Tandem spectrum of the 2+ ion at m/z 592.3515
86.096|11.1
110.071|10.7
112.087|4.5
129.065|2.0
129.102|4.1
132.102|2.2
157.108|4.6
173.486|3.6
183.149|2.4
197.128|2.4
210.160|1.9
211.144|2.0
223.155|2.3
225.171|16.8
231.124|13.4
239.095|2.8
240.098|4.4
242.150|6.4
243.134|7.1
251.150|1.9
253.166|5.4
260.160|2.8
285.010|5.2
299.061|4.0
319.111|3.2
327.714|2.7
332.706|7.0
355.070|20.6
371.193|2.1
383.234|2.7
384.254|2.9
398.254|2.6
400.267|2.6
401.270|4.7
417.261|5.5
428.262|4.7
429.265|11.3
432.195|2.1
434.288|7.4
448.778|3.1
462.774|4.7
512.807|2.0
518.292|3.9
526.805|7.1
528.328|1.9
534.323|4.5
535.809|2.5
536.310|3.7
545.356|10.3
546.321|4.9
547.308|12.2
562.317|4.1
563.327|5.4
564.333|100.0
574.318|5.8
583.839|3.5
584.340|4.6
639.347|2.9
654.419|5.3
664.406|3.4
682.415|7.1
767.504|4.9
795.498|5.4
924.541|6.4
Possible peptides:
1) RLFKHIEQL (confidence 99%)
Molecular formula: C55H90N16O13
Precursor mass error: +0.9 ppm
Explained intensity: 33%
Bonds covered: 6 of 8
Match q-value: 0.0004
Protein match: DNA helicase B (HELB, Q8NG08)
Protein positions: 487-495
Protein's organism: Homo sapiens
Order taken from the database: R1-F3
Peak labels: 86.096 Imm-L/I | 110.071 Imm-H | 112.087 Imm-R-17 | 132.102 y1 | 242.150 y2-18 | 243.134 y2-17 | 253.166 b2-17 | 260.160 y2 | 332.706 b5-18^2 | 371.193 y3-18 | 398.254 b6^2 | 417.261 b3 | 462.774 b7^2 | 518.292 b8-17^2 | 526.805 b8^2 | 528.328 b4-17 | 545.356 b4 | 583.839 p-17^2 | 584.340 p-17^2 M+1 | 639.347 y5 | 654.419 a5 | 664.406 b5-18 | 682.415 b5 | 767.504 a6 | 795.498 b6 | 924.541 b7

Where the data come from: Sample: Homo sapiens. Conditions of this sample: run type: fraction series; strain: SK-N-MC expressing HLA-A*02:01; material: cells; health: Ewing sarcoma; treatment: interferon gamma; dose: 100 IU/mL; time: 24 h; extract: HLA class I peptides (bb7.2 immunoprecipitation); fraction: 10. The spectra come from peptides that were not subjected to protease digestion. Note that the data were acquired on Orbitrap Fusion with HCD fragmentation.